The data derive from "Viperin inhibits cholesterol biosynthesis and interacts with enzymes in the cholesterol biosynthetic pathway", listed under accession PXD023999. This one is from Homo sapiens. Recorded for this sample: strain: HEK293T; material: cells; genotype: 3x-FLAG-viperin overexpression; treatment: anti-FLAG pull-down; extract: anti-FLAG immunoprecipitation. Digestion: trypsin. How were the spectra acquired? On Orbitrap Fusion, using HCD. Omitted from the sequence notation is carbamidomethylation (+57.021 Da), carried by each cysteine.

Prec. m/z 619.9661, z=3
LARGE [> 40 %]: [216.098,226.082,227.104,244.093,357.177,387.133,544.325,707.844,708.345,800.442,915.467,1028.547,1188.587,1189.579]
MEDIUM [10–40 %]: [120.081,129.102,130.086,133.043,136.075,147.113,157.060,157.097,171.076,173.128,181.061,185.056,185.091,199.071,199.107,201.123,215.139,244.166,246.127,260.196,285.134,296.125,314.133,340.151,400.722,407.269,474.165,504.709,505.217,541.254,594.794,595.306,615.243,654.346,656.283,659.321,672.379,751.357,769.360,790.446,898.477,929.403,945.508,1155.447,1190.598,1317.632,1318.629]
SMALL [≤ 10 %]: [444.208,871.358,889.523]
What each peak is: 147.113 -> y1 +K; 260.196 -> y2 +L; 407.269 -> y3 +F; 544.325 -> y4 +H; 672.379 -> y5 +Q; 800.442 -> y7 +GA; 400.722 -> y7++; 915.467 -> y8 +D; 1028.547 -> y9 +L; 1188.587 -> y10 +C; 594.794 -> y10++; 1317.632 -> y11 +E; 659.321 -> y11++; 707.844 -> y12++ +P; 751.357 -> y13++ +S; 244.093 -> b2 +NE; 357.177 -> b3 +L; 444.208 -> b4 +S; 541.254 -> b5 +P; 129.102 -> y1-H2O; 130.086 -> y1-NH3; 226.082 -> b2-H2O; 340.151 -> b3-NH3; 216.098 -> a2; 157.097 -> internal SP-CO; 173.128 -> internal LS-CO; 185.091 -> internal SP; 199.107 -> internal PE-CO; 201.123 -> internal LS; 227.104 -> internal PE; 285.134 -> internal HF; 296.125 -> internal SPE-H2O; 314.133 -> internal SPE; 387.133 -> internal PEC; 474.165 -> internal SPEC; 615.243 -> internal PECLD; 120.081 -> immonium F; 133.043 -> immonium C(cam); 708.345 -> y12++ M+1; 1318.629 -> y11 M+1
What it could be:
1. NELSPECLDGAQHFLK	99%
PTMs: only the fixed ones
Formula: C80H124N22O27S
From protein: Protein arginine N-methyltransferase 5 (PRMT5, O14744)
Position in protein: 443-458
Organism: Homo sapiens
Termini: one end was not made by the enzyme